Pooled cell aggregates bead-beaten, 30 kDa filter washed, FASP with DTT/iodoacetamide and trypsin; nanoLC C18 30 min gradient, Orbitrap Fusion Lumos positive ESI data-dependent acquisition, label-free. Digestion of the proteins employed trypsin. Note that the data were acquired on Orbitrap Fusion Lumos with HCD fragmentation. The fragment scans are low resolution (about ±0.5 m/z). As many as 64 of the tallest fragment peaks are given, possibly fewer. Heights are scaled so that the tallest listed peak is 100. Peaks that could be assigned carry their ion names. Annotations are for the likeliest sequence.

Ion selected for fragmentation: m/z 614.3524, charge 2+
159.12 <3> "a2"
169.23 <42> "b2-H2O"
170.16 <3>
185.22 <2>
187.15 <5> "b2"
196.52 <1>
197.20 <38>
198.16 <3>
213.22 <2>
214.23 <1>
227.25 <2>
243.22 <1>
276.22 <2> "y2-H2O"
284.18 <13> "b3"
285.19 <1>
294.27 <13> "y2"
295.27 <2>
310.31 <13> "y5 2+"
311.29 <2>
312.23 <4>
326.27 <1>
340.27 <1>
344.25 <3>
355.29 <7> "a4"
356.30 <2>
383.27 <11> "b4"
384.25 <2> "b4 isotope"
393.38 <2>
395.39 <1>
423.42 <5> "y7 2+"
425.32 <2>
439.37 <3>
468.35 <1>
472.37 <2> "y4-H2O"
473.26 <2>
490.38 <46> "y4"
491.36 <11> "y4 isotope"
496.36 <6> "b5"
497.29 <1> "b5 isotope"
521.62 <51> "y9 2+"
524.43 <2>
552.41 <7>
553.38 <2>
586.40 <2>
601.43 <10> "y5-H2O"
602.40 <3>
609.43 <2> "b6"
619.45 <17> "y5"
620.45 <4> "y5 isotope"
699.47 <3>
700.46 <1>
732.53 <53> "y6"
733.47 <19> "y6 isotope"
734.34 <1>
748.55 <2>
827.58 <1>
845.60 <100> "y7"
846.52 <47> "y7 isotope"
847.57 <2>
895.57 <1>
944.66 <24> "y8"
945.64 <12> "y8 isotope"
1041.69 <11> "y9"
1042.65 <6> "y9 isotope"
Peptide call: ADPVILEPVFK
Confidence: 99%
Also possible: none found
Formula: C59H94N12O16
Monoisotopic mass: 1226.6911 Da
Mass error: -0.7 ppm
Explained intensity: 83%
Cleavages seen: 7 of 10
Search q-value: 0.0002
Neutral mass: 1226.690 Da